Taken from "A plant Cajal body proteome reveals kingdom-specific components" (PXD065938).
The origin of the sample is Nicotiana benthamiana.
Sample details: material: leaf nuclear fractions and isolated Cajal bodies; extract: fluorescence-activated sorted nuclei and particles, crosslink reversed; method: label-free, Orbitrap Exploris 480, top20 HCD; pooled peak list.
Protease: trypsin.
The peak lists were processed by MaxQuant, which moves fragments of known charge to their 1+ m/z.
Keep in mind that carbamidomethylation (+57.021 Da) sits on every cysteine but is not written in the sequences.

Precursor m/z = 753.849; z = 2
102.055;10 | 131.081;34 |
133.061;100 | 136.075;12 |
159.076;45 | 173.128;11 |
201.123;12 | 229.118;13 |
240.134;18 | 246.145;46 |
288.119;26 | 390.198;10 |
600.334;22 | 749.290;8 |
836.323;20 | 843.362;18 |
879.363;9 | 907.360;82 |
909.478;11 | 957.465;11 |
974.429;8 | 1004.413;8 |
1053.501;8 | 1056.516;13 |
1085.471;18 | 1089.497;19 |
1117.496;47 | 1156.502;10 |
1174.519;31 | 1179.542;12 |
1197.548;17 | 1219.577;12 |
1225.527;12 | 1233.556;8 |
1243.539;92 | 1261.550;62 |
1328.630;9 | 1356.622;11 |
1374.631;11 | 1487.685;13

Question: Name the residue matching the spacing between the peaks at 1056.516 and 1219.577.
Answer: Peak-to-peak difference 163.061; matches tyrosine (Y), residue mass 163.063.

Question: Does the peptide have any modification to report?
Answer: Yes, specifically oxidation on M5.

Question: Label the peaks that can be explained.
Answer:
133.061	y(1)
1243.539	b(12)-H2O
907.360	b(8)
1261.550	b(12)
1117.496	b(10)
246.145	y(2)
159.076	b(2)
131.081	a(2)
1174.519	b(11)
288.119	b(3)
600.334	y(6)
836.323	b(7)
1089.497	a(10)
843.362	b(8)-CH4SO
1197.548	b(12)-CH4SO
1056.516	y(10)
229.118	y(2)-NH3
1219.577	y(11)
201.123	SL internal
136.075	imm. Y
173.128	SL-CO internal
1356.622	b(13)-H2O
909.478	y(9)
1374.631	b(13)
390.198	y(4)
1156.502	b(11)-H2O
102.055	imm. E
879.363	a(8)
1233.556	a(12)
1004.413	b(9)
1053.501	b(10)-CH4SO

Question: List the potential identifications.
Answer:
* SAEYM[Oxidation]THAPLGSLN, 0.99

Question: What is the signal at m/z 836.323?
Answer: Ion: b(7). m/z: 836.323. Corresponds to the first 7 residues (SAEYMTH), charge 1+.

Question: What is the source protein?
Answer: Photosystem II CP43 reaction center protein (psbC, Q3C1I3, Nicotiana sylvestris), residues 380 to 393; number of other genes with the same peptide: 1.